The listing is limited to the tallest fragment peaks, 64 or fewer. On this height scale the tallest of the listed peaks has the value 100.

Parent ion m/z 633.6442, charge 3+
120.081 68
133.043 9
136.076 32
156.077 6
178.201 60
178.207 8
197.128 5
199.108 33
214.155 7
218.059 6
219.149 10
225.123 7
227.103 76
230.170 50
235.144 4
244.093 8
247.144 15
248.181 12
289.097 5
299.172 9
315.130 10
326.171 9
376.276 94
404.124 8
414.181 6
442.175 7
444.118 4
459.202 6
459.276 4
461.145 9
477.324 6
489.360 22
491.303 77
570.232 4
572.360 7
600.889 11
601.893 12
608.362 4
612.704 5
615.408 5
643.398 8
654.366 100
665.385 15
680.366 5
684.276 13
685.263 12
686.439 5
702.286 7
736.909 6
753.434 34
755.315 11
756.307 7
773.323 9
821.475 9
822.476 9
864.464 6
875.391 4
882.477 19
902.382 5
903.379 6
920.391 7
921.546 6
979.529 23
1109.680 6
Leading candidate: QLGC(cam)QDAFPEVYDK(tmt)
Probability: 99%
Molecular formula: C81[13C]4H128N19[15N]O27S | Share of listed intensity explained: 73% | Source protein: Delta(24)-sterol reductase (Dhcr24, Q8VCH6) | Location: 496-509 | Organism: Mus musculus | Measured neutral mass: 1897.911 Da | Residues the ladder does not order: Q1-G3, Q5-D6
Annotated peaks:
120.081 68 immonium F
133.043 9 immonium C(cam)
136.076 32 immonium Y
156.077 6 ?
178.201 60 ?
178.207 8 ?
197.128 5 ?
199.108 33 internal PE-CO
214.155 7 a2
218.059 6 internal GC(cam)
219.149 10 ?
225.123 7 b2-NH3
227.103 76 internal PE
230.170 50 whole tag
235.144 4 ?
244.093 8 internal QD
247.144 15 ?
248.181 12 ?
289.097 5 internal C(cam)Q
299.172 9 b3
315.130 10 internal QDA
326.171 9 internal PEV
376.276 94 y1
404.124 8 internal C(cam)QD
414.181 6 ?
442.175 7 b4-NH3
444.118 4 ?
459.202 6 b4
459.276 4 ?
461.145 9 internal GC(cam)QD
477.324 6 ?
489.360 22 ?
491.303 77 y2
570.232 4 b5-NH3
572.360 7 ?
600.889 11 ?
601.893 12 ?
608.362 4 ?
612.704 5 ?
615.408 5 ?
643.398 8 ?
654.366 100 y3
665.385 15 ?
680.366 5 ?
684.276 13 b6-H2O
685.263 12 b6-NH3
686.439 5 ?
702.286 7 b6
736.909 6 ?
753.434 34 y4
755.315 11 b7-H2O
756.307 7 ?
773.323 9 b7
821.475 9 ?
822.476 9 ?
864.464 6 y5-H2O
875.391 4 ?
882.477 19 y5
902.382 5 b8-H2O
903.379 6 ?
920.391 7 b8
921.546 6 ?
979.529 23 y6
1109.680 6 ?

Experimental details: In terms of species, the sample is from Mus musculus. Recorded for this sample: run type: fraction series; material: liver; genotype: Hlcs floxed; time: 24 h fasted; tmt mix: eGFP-injected control and iCre-injected Hlcs liver knockout; fraction: 12. Cleaved with trypsin. Acquired on Orbitrap Fusion Lumos with HCD.